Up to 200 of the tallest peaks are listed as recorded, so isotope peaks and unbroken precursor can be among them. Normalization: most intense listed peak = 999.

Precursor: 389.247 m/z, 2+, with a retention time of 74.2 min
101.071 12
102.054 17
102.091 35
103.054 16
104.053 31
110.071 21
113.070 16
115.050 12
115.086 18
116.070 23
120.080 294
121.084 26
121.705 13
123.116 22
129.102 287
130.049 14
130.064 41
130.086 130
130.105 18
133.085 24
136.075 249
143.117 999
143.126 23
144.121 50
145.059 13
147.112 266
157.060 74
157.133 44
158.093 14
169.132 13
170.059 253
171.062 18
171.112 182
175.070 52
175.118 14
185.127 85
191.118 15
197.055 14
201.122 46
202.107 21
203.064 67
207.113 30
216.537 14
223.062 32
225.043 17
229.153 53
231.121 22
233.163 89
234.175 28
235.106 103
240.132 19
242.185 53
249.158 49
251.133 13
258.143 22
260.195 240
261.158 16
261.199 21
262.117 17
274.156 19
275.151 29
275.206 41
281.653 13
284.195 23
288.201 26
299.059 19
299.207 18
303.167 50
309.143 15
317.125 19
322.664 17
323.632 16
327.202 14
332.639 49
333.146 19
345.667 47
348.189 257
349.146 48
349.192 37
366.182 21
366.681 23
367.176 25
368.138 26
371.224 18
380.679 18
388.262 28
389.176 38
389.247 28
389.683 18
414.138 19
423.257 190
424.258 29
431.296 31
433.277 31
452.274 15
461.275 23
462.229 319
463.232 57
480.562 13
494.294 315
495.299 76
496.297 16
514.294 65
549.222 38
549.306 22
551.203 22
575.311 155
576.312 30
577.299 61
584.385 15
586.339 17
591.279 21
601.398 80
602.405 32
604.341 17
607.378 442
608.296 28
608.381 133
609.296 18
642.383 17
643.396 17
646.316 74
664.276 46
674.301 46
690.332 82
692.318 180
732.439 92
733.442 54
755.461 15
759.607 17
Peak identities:
m/z 129.10: y1-H2O
m/z 130.09: y1-NH3
m/z 136.08: imm. Y
m/z 143.12: a2
m/z 144.12: a2 iso1
m/z 147.11: y1
m/z 157.13: LA-CO internal
m/z 171.11: b2
m/z 185.13: LA internal
m/z 207.11: AY-CO internal
m/z 235.11: AY internal
m/z 242.19: y2-H2O
m/z 260.20: y2
m/z 261.20: y2 iso1
m/z 284.20: b3
m/z 348.19: LAY internal
m/z 349.19: LAY internal iso1
m/z 389.25: precursor++
m/z 423.26: y3
m/z 424.26: y3 iso1
m/z 461.28: LLAY internal
m/z 494.29: y4
m/z 495.30: y4 iso1
m/z 607.38: y5
m/z 608.38: y5 iso1
Call: GLLAYLK (95%)
Formula: C38H64N8O9 | Theoretical neutral mass: 776.4796 Da | Protein: Small ribosomal subunit protein uS15 (rpsO, A0ABX6J8A3) | Location: 64-70 | Protein's organism: Blautia producta | Order not shown by the fragments: G1-L2

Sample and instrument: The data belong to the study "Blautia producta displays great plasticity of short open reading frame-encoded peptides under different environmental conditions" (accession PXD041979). This sample is of Blautia producta ATCC 27340 = DSM 2950 origin. The sample: strain: DSM 2950; genome: CP039126; material: cells; time: exponential phase; medium: YCFA; extract: low-molecular-weight fraction, basic depletion (ACN/TEAB). The proteins underwent trypsin digestion. Fragmentation was carried out by HCD.